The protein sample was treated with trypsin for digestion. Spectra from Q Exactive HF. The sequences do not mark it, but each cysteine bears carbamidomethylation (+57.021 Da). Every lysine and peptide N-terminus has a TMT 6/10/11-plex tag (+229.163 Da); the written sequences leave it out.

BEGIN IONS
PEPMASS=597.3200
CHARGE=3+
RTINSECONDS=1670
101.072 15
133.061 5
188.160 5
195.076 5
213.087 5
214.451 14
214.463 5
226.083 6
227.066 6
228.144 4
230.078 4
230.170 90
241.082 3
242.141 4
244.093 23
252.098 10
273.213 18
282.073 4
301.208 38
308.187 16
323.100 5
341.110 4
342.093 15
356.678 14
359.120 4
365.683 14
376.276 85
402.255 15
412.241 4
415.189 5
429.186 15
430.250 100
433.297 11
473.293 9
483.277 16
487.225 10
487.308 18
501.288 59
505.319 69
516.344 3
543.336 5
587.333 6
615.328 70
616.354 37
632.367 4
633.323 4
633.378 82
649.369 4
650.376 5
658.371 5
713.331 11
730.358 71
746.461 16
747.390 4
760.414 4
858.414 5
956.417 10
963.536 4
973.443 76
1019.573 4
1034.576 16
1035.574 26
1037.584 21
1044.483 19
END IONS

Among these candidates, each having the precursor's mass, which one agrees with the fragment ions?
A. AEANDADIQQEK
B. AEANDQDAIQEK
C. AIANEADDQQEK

Choose B, AEANDQDAIQEK. The matched b and y ions number 8 for A, 12 for B and 4 for C.

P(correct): 99%
Peak annotations: 101.072 (immonium Q) | 230.078 (ND internal) | 230.170 (tag ion) | 244.093 (DQ internal) | 273.213 (a1) | 301.208 (b1) | 308.187 (y3-H2O(2+)) | 359.120 (DQD internal) | 376.276 (y1) | 402.255 (a2) | 412.241 (b2-H2O) | 430.250 (b2) | 473.293 (a3) | 483.277 (b3-H2O) | 487.308 (y2-H2O) | 501.288 (b3) | 505.319 (y2) | 587.333 (a4) | 615.328 (b4) | 616.354 (y3-NH3) | 633.378 (y3) | 713.331 (b5-NH3) | 730.358 (b5) | 746.461 (y4) | 858.414 (b6) | 956.417 (b7-NH3) | 973.443 (b7) | 1044.483 (b8)